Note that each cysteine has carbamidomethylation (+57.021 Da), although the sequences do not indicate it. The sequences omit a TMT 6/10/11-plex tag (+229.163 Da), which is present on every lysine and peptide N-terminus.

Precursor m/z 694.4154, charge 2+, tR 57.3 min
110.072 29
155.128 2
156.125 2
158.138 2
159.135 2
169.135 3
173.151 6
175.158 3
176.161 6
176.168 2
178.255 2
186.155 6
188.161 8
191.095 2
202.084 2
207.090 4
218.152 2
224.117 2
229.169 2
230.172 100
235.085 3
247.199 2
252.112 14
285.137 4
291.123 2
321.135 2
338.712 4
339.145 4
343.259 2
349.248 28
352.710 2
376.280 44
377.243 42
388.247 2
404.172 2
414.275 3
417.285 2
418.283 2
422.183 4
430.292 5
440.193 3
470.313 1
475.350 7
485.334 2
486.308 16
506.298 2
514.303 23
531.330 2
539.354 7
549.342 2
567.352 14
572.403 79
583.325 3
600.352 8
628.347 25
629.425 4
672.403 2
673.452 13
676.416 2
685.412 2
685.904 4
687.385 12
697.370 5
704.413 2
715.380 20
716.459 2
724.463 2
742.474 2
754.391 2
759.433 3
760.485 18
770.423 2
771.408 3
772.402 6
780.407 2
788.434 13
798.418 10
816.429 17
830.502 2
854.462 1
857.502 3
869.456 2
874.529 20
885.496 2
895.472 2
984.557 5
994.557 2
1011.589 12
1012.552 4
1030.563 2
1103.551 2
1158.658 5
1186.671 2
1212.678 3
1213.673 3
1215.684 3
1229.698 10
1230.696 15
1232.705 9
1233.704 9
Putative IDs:
1) FHNSTPVK: 0.99
Mods: only the fixed ones
Formula: C58[13C]8H104N14[15N]2O16
Calculated mass: 1386.8025 Da
Precursor error: +9.9 ppm
Intensity explained: 72%
Cleavages seen: 7 of 7
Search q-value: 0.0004
From protein: Glycolate oxidase iron-sulfur subunit (Dhaf_4384, B8FVI7)
Species: Desulfitobacterium hafniense
Order not fixed by the main ion series: none
Peaks accounted for: 110.072 imm(H); 202.084 internal NS; 224.117 internal HN-28; 230.172 tag ion; 252.112 internal HN; 321.135 internal HNS-18; 339.145 internal HNS; 349.248 a1; 376.280 y1; 377.243 b1; 440.193 internal HNST; 475.350 y2; 486.308 a2; 506.298 y7(2+); 514.303 b2; 572.403 y3; 600.352 a3; 628.347 b3; 673.452 y4; 685.412 p-18(2+); 685.904 p-17(2+); 687.385 a4; 697.370 b4-18; 715.380 b4; 742.474 y5-18; 760.485 y5; 788.434 a5; 798.418 b5-18; 816.429 b5; 857.502 y6-17; 874.529 y6; 895.472 b6-18; 984.557 a7; 994.557 y7-17; 1011.589 y7; 1012.552 b7

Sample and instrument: Sample: Desulfitobacterium hafniense DCB-2. Recorded for this sample: strain: DCB-2; material: cells; extract: OFF-Gel peptide fraction; fraction: 12. Digestion protease: trypsin. Instrument = Orbitrap Fusion Lumos; fragmentation = HCD.